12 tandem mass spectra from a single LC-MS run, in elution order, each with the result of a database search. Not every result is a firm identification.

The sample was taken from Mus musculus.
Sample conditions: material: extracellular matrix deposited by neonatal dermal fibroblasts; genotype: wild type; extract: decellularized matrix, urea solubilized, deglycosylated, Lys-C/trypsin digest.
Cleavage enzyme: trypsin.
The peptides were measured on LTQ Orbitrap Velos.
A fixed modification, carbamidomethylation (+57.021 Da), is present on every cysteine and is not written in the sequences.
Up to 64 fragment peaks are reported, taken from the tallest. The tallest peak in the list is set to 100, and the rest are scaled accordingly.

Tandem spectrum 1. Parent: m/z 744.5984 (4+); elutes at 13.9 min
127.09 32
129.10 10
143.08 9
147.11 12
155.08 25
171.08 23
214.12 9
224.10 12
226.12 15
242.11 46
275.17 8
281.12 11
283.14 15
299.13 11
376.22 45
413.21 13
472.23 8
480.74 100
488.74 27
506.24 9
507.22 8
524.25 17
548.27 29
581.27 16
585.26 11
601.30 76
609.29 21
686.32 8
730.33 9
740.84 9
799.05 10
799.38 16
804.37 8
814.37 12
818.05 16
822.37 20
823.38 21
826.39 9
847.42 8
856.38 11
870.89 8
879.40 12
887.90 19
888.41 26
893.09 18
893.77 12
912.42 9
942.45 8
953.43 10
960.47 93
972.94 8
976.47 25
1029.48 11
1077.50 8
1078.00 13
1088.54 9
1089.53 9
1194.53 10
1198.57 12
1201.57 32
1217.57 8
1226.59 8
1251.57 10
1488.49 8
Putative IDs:
1. GPSGPQGPSGP[Oxidation]P[Oxidation]GPKGNSGEP[Oxidation]GAP[Oxidation]GNKGDTGAK: 35%
2. GPSGPQGPSGPP[Oxidation]GP[Oxidation]KGNSGEP[Oxidation]GAP[Oxidation]GNKGDTGAK: 35%
The site of the modification is ambiguous.
Peak assignments for the leading candidate:
127.09 32 a2
129.10 10 y1-H2O
143.08 9 int. GP[Oxidation]-CO
147.11 12 y1
155.08 25 b2
171.08 23 int. GP[Oxidation]
214.12 9 a3
224.10 12 b3-H2O
226.12 15 int. PQ
242.11 46 b3
275.17 8 y3
281.12 11 b4-H2O
283.14 15 int. GPQ
299.13 11 b4
376.22 45 y4
413.21 13 int. P[Oxidation]GNK
472.23 8 y10-NH3++
480.74 100 y10++
488.74 27 n/a
506.24 9 b6-H2O
507.22 8 b6-NH3
524.25 17 b6
548.27 29 y6
581.27 16 b7
585.26 11 int. P[Oxidation]GNKGD
601.30 76 y13++
609.29 21 n/a
686.32 8 n/a
730.33 9 n/a
740.84 9 n/a
799.05 10 y26+++
799.38 16 n/a
804.37 8 b10-H2O
814.37 12 b19-H2O++
818.05 16 y27+++
822.37 20 b10
823.38 21 b19++
826.39 9 n/a
847.42 8 y9
856.38 11 n/a
870.89 8 n/a
879.40 12 b20-NH3++
887.90 19 b20++
888.41 26 b20++ 13C
893.09 18 y29+++
893.77 12 n/a
912.42 9 n/a
942.45 8 y10-H2O
953.43 10 n/a
960.47 93 y10
972.94 8 b22++
976.47 25 n/a
1029.48 11 n/a
1077.50 8 y23++
1078.00 13 y23++ 13C
1088.54 9 y12
1089.53 9 n/a
1194.53 10 n/a
1198.57 12 n/a
1201.57 32 y13
1217.57 8 y27-H2O++
1226.59 8 y27++
1251.57 10 n/a
1488.49 8 n/a

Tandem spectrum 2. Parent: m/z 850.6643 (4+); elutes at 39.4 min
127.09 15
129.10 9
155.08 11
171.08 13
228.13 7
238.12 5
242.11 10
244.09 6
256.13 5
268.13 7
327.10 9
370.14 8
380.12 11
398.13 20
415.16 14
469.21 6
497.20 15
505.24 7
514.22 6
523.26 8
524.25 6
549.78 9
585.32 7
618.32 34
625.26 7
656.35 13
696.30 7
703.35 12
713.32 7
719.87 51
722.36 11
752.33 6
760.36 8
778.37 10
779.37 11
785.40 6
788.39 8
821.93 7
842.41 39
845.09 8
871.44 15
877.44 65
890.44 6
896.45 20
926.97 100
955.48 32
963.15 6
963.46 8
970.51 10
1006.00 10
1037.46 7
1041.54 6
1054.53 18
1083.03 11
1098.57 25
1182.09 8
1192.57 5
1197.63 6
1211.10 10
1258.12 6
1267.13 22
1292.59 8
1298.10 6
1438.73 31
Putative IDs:
1. GNDGAVGAAGPP[Oxidation]GPTGPTGPP[Oxidation]GFP[Oxidation]GAVGAKGEAGPQGAR: 65%
Peak assignments:
127.09 15 int. GP-CO
129.10 9 n/a
155.08 11 int. GP
171.08 13 int. P[Oxidation]G
228.13 7 int. GAV
238.12 5 int. GPT-H2O
242.11 10 int. P[Oxidation]GA
244.09 6 int. DGA
256.13 5 int. GPT
268.13 7 int. GPP[Oxidation]
327.10 9 b4-NH3
370.14 8 n/a
380.12 11 n/a
398.13 20 b5-NH3
415.16 14 b5
469.21 6 n/a
497.20 15 b6-NH3
505.24 7 n/a
514.22 6 b6
523.26 8 n/a
524.25 6 n/a
549.78 9 y12++
585.32 7 y6
618.32 34 y20+++
625.26 7 b8-NH3
656.35 13 y7
696.30 7 b9-NH3
703.35 12 y23+++
713.32 7 b9
719.87 51 y16++
722.36 11 y24+++
752.33 6 b10-H2O
760.36 8 n/a
778.37 10 n/a
779.37 11 n/a
785.40 6 y8
788.39 8 y26+++
821.93 7 y18++
842.41 39 y9
845.09 8 y28+++
871.44 15 n/a
877.44 65 y29+++
890.44 6 n/a
896.45 20 y30+++
926.97 100 y20++
955.48 32 y21++
963.15 6 n/a
963.46 8 n/a
970.51 10 y10
1006.00 10 y22++
1037.46 7 b13
1041.54 6 y11
1054.53 18 y23++
1083.03 11 y24++
1098.57 25 y12
1182.09 8 y26++
1192.57 5 n/a
1197.63 6 y13
1211.10 10 n/a
1258.12 6 y28-H2O++
1267.13 22 y28++
1292.59 8 b16
1298.10 6 n/a
1438.73 31 y16

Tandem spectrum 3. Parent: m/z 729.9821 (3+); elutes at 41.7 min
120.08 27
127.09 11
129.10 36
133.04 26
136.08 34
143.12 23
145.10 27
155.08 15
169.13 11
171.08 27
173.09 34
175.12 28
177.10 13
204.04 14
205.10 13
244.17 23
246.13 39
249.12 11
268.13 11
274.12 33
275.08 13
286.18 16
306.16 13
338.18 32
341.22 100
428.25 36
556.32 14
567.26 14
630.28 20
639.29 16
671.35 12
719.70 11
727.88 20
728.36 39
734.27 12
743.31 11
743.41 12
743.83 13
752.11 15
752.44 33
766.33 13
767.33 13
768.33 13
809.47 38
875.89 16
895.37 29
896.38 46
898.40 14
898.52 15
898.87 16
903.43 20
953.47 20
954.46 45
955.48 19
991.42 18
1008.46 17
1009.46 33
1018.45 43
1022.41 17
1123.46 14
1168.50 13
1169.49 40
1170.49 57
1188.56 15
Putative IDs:
1. CICNEGYTGIDCSEVSPPK selected as M+2: 90%
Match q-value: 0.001
Peak assignments:
120.08 27 n/a
127.09 11 n/a
129.10 36 y1-H2O
133.04 26 a1
136.08 34 Y immonium
143.12 23 n/a
145.10 27 n/a
155.08 15 n/a
169.13 11 n/a
171.08 27 n/a
173.09 34 n/a
175.12 28 n/a
177.10 13 n/a
204.04 14 n/a
205.10 13 n/a
244.17 23 y2
246.13 39 a2
249.12 11 n/a
268.13 11 n/a
274.12 33 b2
275.08 13 n/a
286.18 16 n/a
306.16 13 n/a
338.18 32 n/a
341.22 100 y3
428.25 36 y4
556.32 14 n/a
567.26 14 n/a
630.28 20 n/a
639.29 16 n/a
671.35 12 n/a
719.70 11 n/a
727.88 20 n/a
728.36 39 n/a
734.27 12 b6
743.31 11 n/a
743.41 12 n/a
743.83 13 n/a
752.11 15 n/a
752.44 33 n/a
766.33 13 n/a
767.33 13 n/a
768.33 13 n/a
809.47 38 n/a
875.89 16 n/a
895.37 29 n/a
896.38 46 n/a
898.40 14 n/a
898.52 15 n/a
898.87 16 n/a
903.43 20 y8
953.47 20 n/a
954.46 45 n/a
955.48 19 n/a
991.42 18 n/a
1008.46 17 n/a
1009.46 33 n/a
1018.45 43 y9
1022.41 17 n/a
1123.46 14 n/a
1168.50 13 n/a
1169.49 40 n/a
1170.49 57 n/a
1188.56 15 y11

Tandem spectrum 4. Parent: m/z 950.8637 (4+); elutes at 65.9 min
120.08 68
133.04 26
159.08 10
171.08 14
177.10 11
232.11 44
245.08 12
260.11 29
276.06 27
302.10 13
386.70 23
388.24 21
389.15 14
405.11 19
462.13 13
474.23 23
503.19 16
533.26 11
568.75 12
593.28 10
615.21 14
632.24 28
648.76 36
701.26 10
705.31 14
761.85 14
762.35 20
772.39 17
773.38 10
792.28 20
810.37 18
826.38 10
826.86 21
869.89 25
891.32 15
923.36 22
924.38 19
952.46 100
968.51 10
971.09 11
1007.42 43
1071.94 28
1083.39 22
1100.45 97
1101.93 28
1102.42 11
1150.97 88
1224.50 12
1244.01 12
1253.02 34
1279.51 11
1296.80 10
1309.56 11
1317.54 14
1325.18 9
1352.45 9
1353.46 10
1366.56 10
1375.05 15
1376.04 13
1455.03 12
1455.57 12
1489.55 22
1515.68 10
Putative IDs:
1. CVENECVCDEGFTGEDCSELICPNDCFDRGR selected as M+1: 99%
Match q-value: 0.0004
Peak assignments:
120.08 68 F immonium
133.04 26 a1
159.08 10 int. TG
171.08 14 n/a
177.10 11 n/a
232.11 44 a2
245.08 12 int. DE
260.11 29 b2
276.06 27 int. CD
302.10 13 n/a
386.70 23 n/a
388.24 21 y3
389.15 14 b3
405.11 19 int. CDE
462.13 13 int. CDEG
474.23 23 n/a
503.19 16 b4
533.26 11 n/a
568.75 12 y9++
593.28 10 n/a
615.21 14 b5-NH3
632.24 28 b5
648.76 36 y10++
701.26 10 n/a
705.31 14 y11++
761.85 14 y12++
762.35 20 y12++ 13C
772.39 17 n/a
773.38 10 n/a
792.28 20 n/a
810.37 18 y6
826.38 10 y13++
826.86 21 n/a
869.89 25 y14++
891.32 15 b7
923.36 22 n/a
924.38 19 n/a
952.46 100 n/a
968.51 10 n/a
971.09 11 n/a
1007.42 43 y16++
1071.94 28 y17++
1083.39 22 n/a
1100.45 97 y18++
1101.93 28 n/a
1102.42 11 n/a
1150.97 88 y19++
1224.50 12 y20++
1244.01 12 y21-H2O++
1253.02 34 y21++
1279.51 11 y10-NH3
1296.80 10 n/a
1309.56 11 n/a
1317.54 14 y22++
1325.18 9 n/a
1352.45 9 b11
1353.46 10 b11 13C
1366.56 10 n/a
1375.05 15 y23++
1376.04 13 n/a
1455.03 12 n/a
1455.57 12 n/a
1489.55 22 n/a
1515.68 10 n/a

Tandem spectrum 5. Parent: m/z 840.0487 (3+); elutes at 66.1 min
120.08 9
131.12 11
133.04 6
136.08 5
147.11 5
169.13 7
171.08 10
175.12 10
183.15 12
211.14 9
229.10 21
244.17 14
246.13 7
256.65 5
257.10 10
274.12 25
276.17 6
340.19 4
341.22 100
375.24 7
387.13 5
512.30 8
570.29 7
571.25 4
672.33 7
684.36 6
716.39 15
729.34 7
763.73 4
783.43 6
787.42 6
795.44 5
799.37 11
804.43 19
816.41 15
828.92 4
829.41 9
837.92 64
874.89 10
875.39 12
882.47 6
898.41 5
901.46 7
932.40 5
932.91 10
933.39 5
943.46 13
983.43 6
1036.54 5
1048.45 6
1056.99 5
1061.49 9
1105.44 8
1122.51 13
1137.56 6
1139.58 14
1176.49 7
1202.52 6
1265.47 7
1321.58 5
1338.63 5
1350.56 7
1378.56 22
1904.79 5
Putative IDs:
1. ICMEDGRWSGGEPVCVDIDPPK selected as M+1: 99%
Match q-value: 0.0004
Peak assignments:
120.08 9 n/a
131.12 11 n/a
133.04 6 C(cam) immonium
136.08 5 n/a
147.11 5 y1
169.13 7 n/a
171.08 10 n/a
175.12 10 n/a
183.15 12 n/a
211.14 9 n/a
229.10 21 n/a
244.17 14 y2
246.13 7 a2
256.65 5 n/a
257.10 10 n/a
274.12 25 b2
276.17 6 y5-H2O++
340.19 4 n/a
341.22 100 y3
375.24 7 n/a
387.13 5 n/a
512.30 8 n/a
570.29 7 y10++
571.25 4 n/a
672.33 7 n/a
684.36 6 y6
716.39 15 n/a
729.34 7 n/a
763.73 4 n/a
783.43 6 y7
787.42 6 n/a
795.44 5 n/a
799.37 11 n/a
804.43 19 n/a
816.41 15 n/a
828.92 4 n/a
829.41 9 n/a
837.92 64 n/a
874.89 10 n/a
875.39 12 n/a
882.47 6 n/a
898.41 5 n/a
901.46 7 n/a
932.40 5 n/a
932.91 10 n/a
933.39 5 n/a
943.46 13 y8
983.43 6 n/a
1036.54 5 n/a
1048.45 6 n/a
1056.99 5 y19++
1061.49 9 n/a
1105.44 8 n/a
1122.51 13 y20++
1137.56 6 n/a
1139.58 14 y10
1176.49 7 n/a
1202.52 6 y21++
1265.47 7 n/a
1321.58 5 n/a
1338.63 5 n/a
1350.56 7 a12
1378.56 22 b12
1904.79 5 n/a

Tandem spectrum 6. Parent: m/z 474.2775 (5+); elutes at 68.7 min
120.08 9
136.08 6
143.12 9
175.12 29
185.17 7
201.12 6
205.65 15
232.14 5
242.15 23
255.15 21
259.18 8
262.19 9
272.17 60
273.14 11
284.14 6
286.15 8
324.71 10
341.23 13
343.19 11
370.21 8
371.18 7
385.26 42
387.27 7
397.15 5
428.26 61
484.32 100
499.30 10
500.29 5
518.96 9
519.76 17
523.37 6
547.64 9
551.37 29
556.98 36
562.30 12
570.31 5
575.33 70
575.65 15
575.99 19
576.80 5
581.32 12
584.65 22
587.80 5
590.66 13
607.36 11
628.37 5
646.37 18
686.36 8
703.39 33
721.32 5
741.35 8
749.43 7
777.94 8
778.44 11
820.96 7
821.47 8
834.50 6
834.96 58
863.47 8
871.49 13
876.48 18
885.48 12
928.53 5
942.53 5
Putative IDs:
1. LRAPLPWQHRIEGNTLVIPR selected as M+1: 99%
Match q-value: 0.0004
Peak assignments:
120.08 9 n/a
136.08 6 n/a
143.12 9 n/a
175.12 29 y1
185.17 7 n/a
201.12 6 n/a
205.65 15 n/a
232.14 5 n/a
242.15 23 n/a
255.15 21 y2-NH3
259.18 8 n/a
262.19 9 n/a
272.17 60 y2
273.14 11 n/a
284.14 6 int. PW
286.15 8 n/a
324.71 10 b6++
341.23 13 b3
343.19 11 n/a
370.21 8 n/a
371.18 7 n/a
385.26 42 y3
387.27 7 n/a
397.15 5 n/a
428.26 61 n/a
484.32 100 y4
499.30 10 n/a
500.29 5 n/a
518.96 9 b13+++
519.76 17 n/a
523.37 6 a5
547.64 9 n/a
551.37 29 b5
556.98 36 b14+++
562.30 12 n/a
570.31 5 n/a
575.33 70 n/a
575.65 15 n/a
575.99 19 n/a
576.80 5 n/a
581.32 12 n/a
584.65 22 n/a
587.80 5 n/a
590.66 13 b15+++
607.36 11 n/a
628.37 5 b10++
646.37 18 n/a
686.36 8 n/a
703.39 33 n/a
721.32 5 n/a
741.35 8 n/a
749.43 7 b12++
777.94 8 b13++
778.44 11 b13++ 13C
820.96 7 n/a
821.47 8 n/a
834.50 6 b7
834.96 58 b14++
863.47 8 n/a
871.49 13 n/a
876.48 18 b15-H2O++
885.48 12 b15++
928.53 5 n/a
942.53 5 n/a

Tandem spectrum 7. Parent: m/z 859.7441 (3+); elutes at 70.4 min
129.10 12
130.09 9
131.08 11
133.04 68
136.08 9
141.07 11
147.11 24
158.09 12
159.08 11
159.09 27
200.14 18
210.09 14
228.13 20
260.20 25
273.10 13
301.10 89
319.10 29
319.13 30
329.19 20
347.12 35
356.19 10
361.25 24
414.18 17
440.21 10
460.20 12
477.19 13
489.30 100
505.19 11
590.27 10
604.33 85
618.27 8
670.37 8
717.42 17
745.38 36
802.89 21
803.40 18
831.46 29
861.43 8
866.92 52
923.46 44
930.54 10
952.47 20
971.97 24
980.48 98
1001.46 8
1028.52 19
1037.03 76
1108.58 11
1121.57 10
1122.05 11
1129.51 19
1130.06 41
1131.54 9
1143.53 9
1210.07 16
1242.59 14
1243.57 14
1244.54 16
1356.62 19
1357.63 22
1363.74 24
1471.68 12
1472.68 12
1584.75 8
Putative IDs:
1. GTCWLNIQDNRCEVNIN[Deamidated]GATLK: 99%
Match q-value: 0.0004
Peak assignments:
129.10 12 y1-H2O
130.09 9 y1-NH3
131.08 11 a2
133.04 68 C(cam) immonium
136.08 9 n/a
141.07 11 b2-H2O
147.11 24 y1
158.09 12 n/a
159.08 11 b2
159.09 27 W immonium
200.14 18 int. LN-CO
210.09 14 n/a
228.13 20 int. LN
260.20 25 y2
273.10 13 n/a
301.10 89 b3-H2O
319.10 29 n/a
319.13 30 n/a
329.19 20 n/a
347.12 35 int. CW
356.19 10 int. NIQ
361.25 24 y3
414.18 17 n/a
440.21 10 n/a
460.20 12 int. CWL
477.19 13 a4
489.30 100 y5
505.19 11 b4
590.27 10 n/a
604.33 85 y6
618.27 8 b5
670.37 8 n/a
717.42 17 y7
745.38 36 y13++
802.89 21 y14++
803.40 18 n/a
831.46 29 y8
861.43 8 n/a
866.92 52 y15++
923.46 44 y16++
930.54 10 n/a
952.47 20 n/a
971.97 24 y17-NH3++
980.48 98 y17++
1001.46 8 n/a
1028.52 19 y18-NH3++
1037.03 76 y18++
1108.58 11 n/a
1121.57 10 n/a
1122.05 11 n/a
1129.51 19 n/a
1130.06 41 y19++
1131.54 9 n/a
1143.53 9 n/a
1210.07 16 y20++
1242.59 14 n/a
1243.57 14 n/a
1244.54 16 n/a
1356.62 19 n/a
1357.63 22 n/a
1363.74 24 n/a
1471.68 12 n/a
1472.68 12 n/a
1584.75 8 n/a

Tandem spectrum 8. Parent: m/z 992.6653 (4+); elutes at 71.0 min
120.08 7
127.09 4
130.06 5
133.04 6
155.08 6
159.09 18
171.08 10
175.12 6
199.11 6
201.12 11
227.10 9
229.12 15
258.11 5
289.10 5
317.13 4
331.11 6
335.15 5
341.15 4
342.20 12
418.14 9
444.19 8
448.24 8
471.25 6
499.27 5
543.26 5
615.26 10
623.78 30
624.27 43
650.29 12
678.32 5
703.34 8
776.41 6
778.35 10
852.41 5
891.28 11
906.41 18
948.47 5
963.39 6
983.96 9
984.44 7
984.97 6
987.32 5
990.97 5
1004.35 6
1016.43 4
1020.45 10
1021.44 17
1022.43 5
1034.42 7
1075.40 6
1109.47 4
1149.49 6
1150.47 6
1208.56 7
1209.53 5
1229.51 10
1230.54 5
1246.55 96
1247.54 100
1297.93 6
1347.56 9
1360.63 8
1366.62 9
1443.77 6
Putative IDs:
1. DLIETCCAAGQQWAIDNDECQEIPEN[Deamidated]GAQSDICR: 70%
2. DLIETCCAAGQQWAIDN[Deamidated]DECQEIPENGAQSDICR: 5%
The site of the modification is ambiguous.
Peak assignments for the leading candidate:
120.08 7 n/a
127.09 4 n/a
130.06 5 n/a
133.04 6 C(cam) immonium
155.08 6 n/a
159.09 18 W immonium
171.08 10 n/a
175.12 6 y1
199.11 6 int. PE-CO
201.12 11 a2
227.10 9 int. PE
229.12 15 b2
258.11 5 int. QE
289.10 5 int. CQ
317.13 4 n/a
331.11 6 n/a
335.15 5 y2
341.15 4 n/a
342.20 12 b3
418.14 9 int. ECQ
444.19 8 n/a
448.24 8 y3
471.25 6 b4
499.27 5 int. QWAI
543.26 5 n/a
615.26 10 y11-H2O++
623.78 30 n/a
624.27 43 y11++
650.29 12 y5
678.32 5 n/a
703.34 8 n/a
776.41 6 n/a
778.35 10 y6
852.41 5 n/a
891.28 11 n/a
906.41 18 y8
948.47 5 n/a
963.39 6 b8
983.96 9 n/a
984.44 7 n/a
984.97 6 n/a
987.32 5 n/a
990.97 5 n/a
1004.35 6 n/a
1016.43 4 b9-H2O
1020.45 10 n/a
1021.44 17 y9
1022.43 5 n/a
1034.42 7 b9
1075.40 6 n/a
1109.47 4 n/a
1149.49 6 n/a
1150.47 6 y10
1208.56 7 n/a
1209.53 5 n/a
1229.51 10 y11-H2O
1230.54 5 n/a
1246.55 96 n/a
1247.54 100 y11
1297.93 6 n/a
1347.56 9 b12
1360.63 8 y12
1366.62 9 n/a
1443.77 6 n/a

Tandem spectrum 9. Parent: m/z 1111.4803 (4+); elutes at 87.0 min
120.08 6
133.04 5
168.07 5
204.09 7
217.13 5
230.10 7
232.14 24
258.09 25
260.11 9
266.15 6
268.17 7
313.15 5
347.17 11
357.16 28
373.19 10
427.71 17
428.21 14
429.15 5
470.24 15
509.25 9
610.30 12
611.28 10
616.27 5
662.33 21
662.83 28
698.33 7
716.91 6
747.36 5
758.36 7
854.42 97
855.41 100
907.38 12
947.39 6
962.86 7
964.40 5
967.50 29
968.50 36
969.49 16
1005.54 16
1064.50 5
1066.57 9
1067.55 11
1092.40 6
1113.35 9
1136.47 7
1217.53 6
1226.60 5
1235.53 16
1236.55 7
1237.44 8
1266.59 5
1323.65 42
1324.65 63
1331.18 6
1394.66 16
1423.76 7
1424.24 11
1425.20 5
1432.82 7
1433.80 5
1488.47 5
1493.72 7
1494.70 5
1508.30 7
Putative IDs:
1. QMLCTCLGN[Deamidated]GVSCQETAVTQTYGGNSN[Deamidated]GEPCVLPFTYNGR: 45%
2. QMLCTCLGN[Deamidated]GVSCQETAVTQTYGGNSNGEPCVLPFTYN[Deamidated]GR: 25%
3. QMLCTCLGN[Deamidated]GVSCQETAVTQTYGGN[Deamidated]SNGEPCVLPFTYNGR: 10%
The site of the modification is ambiguous.
Peak assignments for the leading candidate:
120.08 6 F immonium
133.04 5 C(cam) immonium
168.07 5 n/a
204.09 7 n/a
217.13 5 n/a
230.10 7 n/a
232.14 24 y2
258.09 25 n/a
260.11 9 b2
266.15 6 n/a
268.17 7 n/a
313.15 5 n/a
347.17 11 n/a
357.16 28 int. PCV
373.19 10 b3
427.71 17 y7++
428.21 14 n/a
429.15 5 n/a
470.24 15 int. PCVL
509.25 9 y4
610.30 12 y5
611.28 10 n/a
616.27 5 b5-H2O
662.33 21 y11++
662.83 28 n/a
698.33 7 n/a
716.91 6 n/a
747.36 5 n/a
758.36 7 n/a
854.42 97 y7
855.41 100 n/a
907.38 12 b7
947.39 6 b8-NH3
962.86 7 n/a
964.40 5 b8
967.50 29 y8
968.50 36 n/a
969.49 16 n/a
1005.54 16 n/a
1064.50 5 n/a
1066.57 9 y9
1067.55 11 n/a
1092.40 6 n/a
1113.35 9 n/a
1136.47 7 b10
1217.53 6 b11-H2O
1226.60 5 y10
1235.53 16 b11
1236.55 7 n/a
1237.44 8 n/a
1266.59 5 y23++
1323.65 42 y11
1324.65 63 y11 13C
1331.18 6 n/a
1394.66 16 n/a
1423.76 7 n/a
1424.24 11 n/a
1425.20 5 n/a
1432.82 7 n/a
1433.80 5 n/a
1488.47 5 n/a
1493.72 7 n/a
1494.70 5 n/a
1508.30 7 n/a

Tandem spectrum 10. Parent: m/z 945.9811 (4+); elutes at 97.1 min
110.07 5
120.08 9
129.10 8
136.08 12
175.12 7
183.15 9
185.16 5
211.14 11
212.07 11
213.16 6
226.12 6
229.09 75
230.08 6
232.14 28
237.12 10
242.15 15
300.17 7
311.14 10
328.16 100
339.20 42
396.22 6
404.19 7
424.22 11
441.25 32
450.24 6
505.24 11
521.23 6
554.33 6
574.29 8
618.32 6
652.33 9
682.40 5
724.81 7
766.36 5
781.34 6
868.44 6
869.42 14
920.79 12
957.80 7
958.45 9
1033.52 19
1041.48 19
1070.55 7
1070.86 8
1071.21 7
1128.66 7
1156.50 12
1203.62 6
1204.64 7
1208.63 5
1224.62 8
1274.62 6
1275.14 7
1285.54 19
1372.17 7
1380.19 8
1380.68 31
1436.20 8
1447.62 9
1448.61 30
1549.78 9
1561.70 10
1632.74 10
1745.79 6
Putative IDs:
1. NNVILQPLQPDTPYKITVIAIYEDGDGGHLTGN[Deamidated]GR selected as M+1: 75%
2. NNVILQPLQ[Deamidated]PDTPYKITVIAIYEDGDGGHLTGN[Deamidated]GR: 5%
3. NNVILQ[Deamidated]PLQPDTPYKITVIAIYEDGDGGHLTGN[Deamidated]GR: 5%
Peak assignments for the leading candidate:
110.07 5 H immonium
120.08 9 n/a
129.10 8 n/a
136.08 12 Y immonium
175.12 7 y1
183.15 9 int. PL-CO
185.16 5 int. VI-CO
211.14 11 int. PL
212.07 11 b2-NH3
213.16 6 int. VI
226.12 6 int. QP
229.09 75 b2
230.08 6 int. GDG
232.14 28 y2
237.12 10 n/a
242.15 15 int. LQ
300.17 7 a3
311.14 10 b3-NH3
328.16 100 b3
339.20 42 int. LQP
396.22 6 n/a
404.19 7 y4
424.22 11 b4-NH3
441.25 32 b4
450.24 6 n/a
505.24 11 y5
521.23 6 n/a
554.33 6 b5
574.29 8 n/a
618.32 6 y6
652.33 9 int. PLQPDT
682.40 5 b6
724.81 7 y14++
766.36 5 n/a
781.34 6 y15++
868.44 6 n/a
869.42 14 y9
920.79 12 y26+++
957.80 7 n/a
958.45 9 n/a
1033.52 19 y29+++
1041.48 19 y11
1070.55 7 n/a
1070.86 8 n/a
1071.21 7 n/a
1128.66 7 n/a
1156.50 12 y12
1203.62 6 n/a
1204.64 7 n/a
1208.63 5 n/a
1224.62 8 n/a
1274.62 6 n/a
1275.14 7 n/a
1285.54 19 y13
1372.17 7 y26-NH3++
1380.19 8 n/a
1380.68 31 y26++
1436.20 8 y27-NH3++
1447.62 9 n/a
1448.61 30 y14
1549.78 9 y29++
1561.70 10 y15
1632.74 10 y16
1745.79 6 n/a

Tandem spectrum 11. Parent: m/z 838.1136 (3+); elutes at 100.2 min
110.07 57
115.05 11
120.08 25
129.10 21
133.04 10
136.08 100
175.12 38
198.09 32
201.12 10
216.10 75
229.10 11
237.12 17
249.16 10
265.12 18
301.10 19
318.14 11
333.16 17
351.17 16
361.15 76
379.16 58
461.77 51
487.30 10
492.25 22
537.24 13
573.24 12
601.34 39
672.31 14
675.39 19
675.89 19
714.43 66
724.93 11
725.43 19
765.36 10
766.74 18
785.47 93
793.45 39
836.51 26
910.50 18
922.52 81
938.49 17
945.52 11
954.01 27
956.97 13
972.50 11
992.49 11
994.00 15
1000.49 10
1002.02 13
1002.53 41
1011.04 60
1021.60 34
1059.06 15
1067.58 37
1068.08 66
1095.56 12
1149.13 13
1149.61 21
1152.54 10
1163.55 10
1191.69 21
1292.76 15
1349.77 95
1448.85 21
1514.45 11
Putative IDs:
1. [Carbamyl]-ATYLNSFSHVGTGIVHAINNVVR: 85%
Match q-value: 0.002
Peak assignments:
110.07 57 H immonium
115.05 11 b1
120.08 25 F immonium
129.10 21 n/a
133.04 10 n/a
136.08 100 Y immonium
175.12 38 y1
198.09 32 b2-H2O
201.12 10 n/a
216.10 75 b2
229.10 11 n/a
237.12 17 n/a
249.16 10 n/a
265.12 18 int. TY
301.10 19 n/a
318.14 11 n/a
333.16 17 n/a
351.17 16 a3
361.15 76 b3-H2O
379.16 58 b3
461.77 51 y8++
487.30 10 y4
492.25 22 b4
537.24 13 n/a
573.24 12 n/a
601.34 39 y5
672.31 14 n/a
675.39 19 y13++
675.89 19 y13++ 13C
714.43 66 y6
724.93 11 y14++
725.43 19 y14++ 13C
765.36 10 n/a
766.74 18 n/a
785.47 93 y7
793.45 39 y15++
836.51 26 n/a
910.50 18 y17++
922.52 81 y8
938.49 17 n/a
945.52 11 y18-NH3++
954.01 27 y18++
956.97 13 n/a
972.50 11 n/a
992.49 11 n/a
994.00 15 n/a
1000.49 10 n/a
1002.02 13 y19-H2O++
1002.53 41 y19-NH3++
1011.04 60 y19++
1021.60 34 y9
1059.06 15 y20-NH3++
1067.58 37 y20++
1068.08 66 y20++ 13C
1095.56 12 n/a
1149.13 13 n/a
1149.61 21 n/a
1152.54 10 n/a
1163.55 10 b10
1191.69 21 y11
1292.76 15 y12
1349.77 95 y13
1448.85 21 y14
1514.45 11 n/a

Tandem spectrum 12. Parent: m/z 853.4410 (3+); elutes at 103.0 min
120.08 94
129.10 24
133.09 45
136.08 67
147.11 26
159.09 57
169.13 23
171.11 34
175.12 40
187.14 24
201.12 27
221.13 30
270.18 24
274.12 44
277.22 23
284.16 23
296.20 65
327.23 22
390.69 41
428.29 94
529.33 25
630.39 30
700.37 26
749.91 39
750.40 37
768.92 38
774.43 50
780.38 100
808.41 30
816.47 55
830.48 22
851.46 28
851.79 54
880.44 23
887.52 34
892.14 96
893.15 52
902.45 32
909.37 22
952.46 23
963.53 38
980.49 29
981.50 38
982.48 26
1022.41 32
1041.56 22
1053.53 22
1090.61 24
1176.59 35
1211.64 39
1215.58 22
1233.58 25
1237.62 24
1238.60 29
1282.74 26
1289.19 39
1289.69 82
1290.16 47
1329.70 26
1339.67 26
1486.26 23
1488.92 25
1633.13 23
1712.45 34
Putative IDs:
1. DLRVSETTQDSLTFFWTTPLAK selected as M+2: 90%
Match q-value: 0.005
Peak assignments:
120.08 94 F immonium
129.10 24 y1-H2O
133.09 45 n/a
136.08 67 n/a
147.11 26 y1
159.09 57 W immonium
169.13 23 n/a
171.11 34 n/a
175.12 40 n/a
187.14 24 n/a
201.12 27 a2
221.13 30 n/a
270.18 24 n/a
274.12 44 n/a
277.22 23 n/a
284.16 23 n/a
296.20 65 n/a
327.23 22 n/a
390.69 41 n/a
428.29 94 y4
529.33 25 y5
630.39 30 y6
700.37 26 b6
749.91 39 n/a
750.40 37 n/a
768.92 38 n/a
774.43 50 n/a
780.38 100 n/a
808.41 30 n/a
816.47 55 y7
830.48 22 n/a
851.46 28 n/a
851.79 54 n/a
880.44 23 n/a
887.52 34 n/a
892.14 96 n/a
893.15 52 n/a
902.45 32 b8
909.37 22 n/a
952.46 23 n/a
963.53 38 y8
980.49 29 n/a
981.50 38 n/a
982.48 26 n/a
1022.41 32 n/a
1041.56 22 n/a
1053.53 22 n/a
1090.61 24 n/a
1176.59 35 n/a
1211.64 39 y10
1215.58 22 n/a
1233.58 25 n/a
1237.62 24 n/a
1238.60 29 n/a
1282.74 26 n/a
1289.19 39 n/a
1289.69 82 n/a
1290.16 47 n/a
1329.70 26 n/a
1339.67 26 n/a
1486.26 23 n/a
1488.92 25 n/a
1633.13 23 n/a
1712.45 34 n/a